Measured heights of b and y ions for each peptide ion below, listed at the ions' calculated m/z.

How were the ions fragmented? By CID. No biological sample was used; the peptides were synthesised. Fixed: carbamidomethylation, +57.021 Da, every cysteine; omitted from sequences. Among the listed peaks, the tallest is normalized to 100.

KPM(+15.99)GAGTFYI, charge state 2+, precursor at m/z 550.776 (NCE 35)
226.155 3 b2
295.165 42 y2
373.190 5 b3
403.697 5 b8²⁺
430.212 2 b4
442.234 5 y3
485.229 100 b9²⁺
501.249 7 b5
600.303 2 y5
659.318 12 b7
728.361 2 y7
806.387 90 b8
875.397 4 y8
969.450 50 b9

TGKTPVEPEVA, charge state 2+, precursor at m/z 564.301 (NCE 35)
189.123 2 y2
287.171 4 b3
388.219 8 b4
405.721 1 b8²⁺
415.219 43 y4
470.243 15 b9²⁺
513.777 4 y10²⁺
519.777 100 b10²⁺
544.261 19 y5
584.340 11 b6
643.330 2 y6
713.383 64 b7
740.383 10 y7
810.436 2 b8
841.430 10 y8
939.478 19 b9

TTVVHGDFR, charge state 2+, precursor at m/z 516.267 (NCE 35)
175.119 2 y1
203.103 2 b2
302.171 6 b3
316.151 6 y5²⁺
322.187 100 y2
365.685 8 y6²⁺
401.239 5 b4
415.219 19 y7²⁺
437.214 1 y3
465.743 3 y8²⁺
494.236 21 y4
538.298 9 b5
595.320 1 b6
631.295 33 y5
710.347 84 b7
730.363 18 y6
829.432 9 y7
857.415 1 b8

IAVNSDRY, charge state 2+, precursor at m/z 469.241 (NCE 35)
182.081 10 y1
185.128 50 b2
284.197 15 b3
327.646 1 y5²⁺
338.182 8 y2
377.180 29 y6²⁺
378.704 10 b7²⁺
398.240 8 b4
412.698 4 y7²⁺
453.209 15 y3
485.272 1 b5
540.241 29 y4
600.299 2 b6
654.284 78 y5
753.353 100 y6
756.400 10 b7
824.390 18 y7

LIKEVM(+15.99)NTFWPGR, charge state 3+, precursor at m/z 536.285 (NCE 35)
165.100 3 y3²⁺
175.119 7 y1
227.175 8 b2
232.140 2 y2
242.660 3 b4²⁺
258.140 8 y4²⁺
329.193 39 y3
331.674 5 y5²⁺
355.270 2 b3
382.198 1 y6²⁺
422.733 3 b7²⁺
439.219 5 y7²⁺
473.257 38 b8²⁺
484.313 3 b4
515.273 100 y4
546.792 19 b9²⁺
562.271 2 y9²⁺
583.381 5 b5
626.793 5 y10²⁺
639.831 30 b10²⁺
662.341 28 y5
688.358 2 b11²⁺
690.840 31 y11²⁺
716.868 4 b12²⁺
730.417 8 b6
747.382 4 y12²⁺
763.389 2 y6
844.460 5 b7
877.432 4 y7
945.507 8 b8
1092.576 8 b9

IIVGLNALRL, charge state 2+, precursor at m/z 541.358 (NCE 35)
227.175 30 b2
288.203 13 y2
326.244 8 b3
383.265 6 b4
401.287 10 y3
428.274 45 y8²⁺
472.324 9 y4
475.811 100 b9²⁺
484.816 5 y9²⁺
496.349 13 b5
586.367 24 y5
610.392 3 b6
681.429 6 b7
699.451 9 y6
756.473 43 y7
794.513 8 b8
855.541 87 y8
950.615 2 b9
968.625 2 y9

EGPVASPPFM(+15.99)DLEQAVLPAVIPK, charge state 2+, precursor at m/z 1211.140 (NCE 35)
357.250 1 y3
454.230 1 b5
541.262 4 b6
624.408 25 y6
737.492 14 y7
836.560 4 y8
892.487 2 y16²⁺
907.598 4 y9
941.013 100 y17²⁺
984.529 16 y18²⁺
1020.048 1 y19²⁺
1035.656 3 y10
1118.108 8 y21²⁺
1144.498 6 b11
1146.619 2 y22²⁺
1164.699 3 y11
1257.582 7 b12
1277.783 3 y12
1386.625 1 b13
1392.810 3 y13
1514.683 2 b14
1539.845 2 y14
1585.720 1 b15
1684.789 5 b16
1686.913 2 y15
1783.966 3 y16
1797.873 10 b17
1881.019 19 y17
1968.051 5 y18